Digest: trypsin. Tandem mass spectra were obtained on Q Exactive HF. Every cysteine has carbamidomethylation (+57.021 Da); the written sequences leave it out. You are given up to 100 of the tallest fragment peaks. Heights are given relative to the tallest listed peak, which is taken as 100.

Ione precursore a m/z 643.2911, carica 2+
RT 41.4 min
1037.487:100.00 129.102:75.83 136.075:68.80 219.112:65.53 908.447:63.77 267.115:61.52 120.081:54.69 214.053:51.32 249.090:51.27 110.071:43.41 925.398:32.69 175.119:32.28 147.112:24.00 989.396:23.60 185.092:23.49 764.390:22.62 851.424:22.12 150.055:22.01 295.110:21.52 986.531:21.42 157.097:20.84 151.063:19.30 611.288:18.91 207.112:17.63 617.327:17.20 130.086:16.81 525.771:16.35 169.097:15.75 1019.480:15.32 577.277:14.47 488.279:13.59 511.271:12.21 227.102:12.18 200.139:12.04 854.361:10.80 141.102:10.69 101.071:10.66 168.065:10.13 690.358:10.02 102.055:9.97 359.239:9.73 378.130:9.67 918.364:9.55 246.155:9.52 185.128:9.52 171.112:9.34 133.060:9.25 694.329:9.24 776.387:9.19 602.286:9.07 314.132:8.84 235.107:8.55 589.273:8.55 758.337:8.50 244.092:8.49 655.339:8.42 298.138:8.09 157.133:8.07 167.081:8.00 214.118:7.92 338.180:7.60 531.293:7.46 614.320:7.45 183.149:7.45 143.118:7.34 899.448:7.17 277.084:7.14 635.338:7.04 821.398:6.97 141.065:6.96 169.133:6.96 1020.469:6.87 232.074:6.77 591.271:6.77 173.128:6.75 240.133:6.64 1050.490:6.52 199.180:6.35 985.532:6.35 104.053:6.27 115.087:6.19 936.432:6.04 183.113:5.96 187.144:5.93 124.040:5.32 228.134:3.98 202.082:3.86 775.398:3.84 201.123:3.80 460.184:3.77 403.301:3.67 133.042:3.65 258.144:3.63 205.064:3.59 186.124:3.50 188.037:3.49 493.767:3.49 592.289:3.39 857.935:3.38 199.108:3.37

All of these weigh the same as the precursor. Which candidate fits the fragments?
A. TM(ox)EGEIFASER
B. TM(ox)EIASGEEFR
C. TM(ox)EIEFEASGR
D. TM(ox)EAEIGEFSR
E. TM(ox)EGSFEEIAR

E fits best.

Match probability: 99%
Fragment ions:
102.055: imm(E)
104.053: imm(M)
120.081: imm(F)
175.119: y1
185.092: b2-CH4SO
246.155: y2
249.090: b2
314.132: b3-CH4SO
359.239: y3
378.130: b3
488.279: y4
611.288: parent-CH4SO 2+
617.327: y5
764.390: y6
851.424: y7
908.447: y8
1019.480: y9-H2O
1020.469: y9-NH3
1037.487: y9